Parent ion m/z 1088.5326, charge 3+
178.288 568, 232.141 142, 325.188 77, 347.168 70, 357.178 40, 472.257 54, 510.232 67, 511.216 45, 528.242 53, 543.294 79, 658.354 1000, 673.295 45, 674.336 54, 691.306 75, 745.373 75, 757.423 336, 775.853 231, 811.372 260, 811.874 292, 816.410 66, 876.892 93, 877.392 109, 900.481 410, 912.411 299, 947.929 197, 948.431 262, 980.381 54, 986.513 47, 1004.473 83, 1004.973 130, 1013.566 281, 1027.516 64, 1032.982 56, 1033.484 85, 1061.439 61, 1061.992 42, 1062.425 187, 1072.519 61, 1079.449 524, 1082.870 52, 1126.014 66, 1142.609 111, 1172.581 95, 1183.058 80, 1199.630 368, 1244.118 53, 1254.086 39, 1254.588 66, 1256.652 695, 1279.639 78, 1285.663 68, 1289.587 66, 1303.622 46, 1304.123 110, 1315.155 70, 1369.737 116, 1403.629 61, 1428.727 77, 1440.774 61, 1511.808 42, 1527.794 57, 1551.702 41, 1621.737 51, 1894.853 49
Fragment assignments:
  232.141 y_2 +GR
  347.168 y_3 +D
  658.354 y_6 +PTL
  757.423 y_7 +V
  900.481 y_8 +E[Methyl]
  1013.566 y_9 +I
  1142.609 y_10 +E
  1199.630 y_11 +G
  1256.652 y_12 +G
  1369.737 y_13 +L
  1440.774 y_14 +A
  1511.808 y_15 +A
  528.242 b_5
  691.306 b_6 +Y
  980.381 b_8 +C[Carbamidomethyl]E
  1079.449 b_9 +V
  1289.587 b_11 +PI
  1403.629 b_12 +N
  1621.737 b_14 +FA
  1894.853 b_17 +MAA
  543.294 y_5-H2O
  510.232 b_5-H2O
  511.216 b_5-NH3
  673.295 b_6-H2O
  1061.439 b_9-H2O
  1062.425 b_9-NH3
  325.188 internal PIN
  357.178 internal LGGE
  472.257 internal PINF
  674.336 internal PINFAM
Candidates, best first:
1. EGNNLYC[Carbamidomethyl]EVPINFAMAALGGEIE[Methyl]VPTLDGR, 90%
PTMs: carbamidomethylation on C7 and methylation on E23 | Formula: C142H223N37O47S2 | Matched intensity: 57% | Protein match: Chaperone protein DnaJ (dnaJ, Q8XA65) | Protein positions: 259-288 | Observed mass: 3262.576 Da | Residues the ladder does not order: E1-L5, C7-E8, P10-I11, F13-A14, P25-L27, G29-R30

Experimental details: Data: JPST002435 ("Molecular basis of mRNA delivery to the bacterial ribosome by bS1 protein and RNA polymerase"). Organism(s): Escherichia coli. Sample conditions: fraction: peptide SEC fraction 6. The proteins underwent trypsin digestion. Recorded with HCD fragmentation (instrument: Orbitrap Fusion Lumos).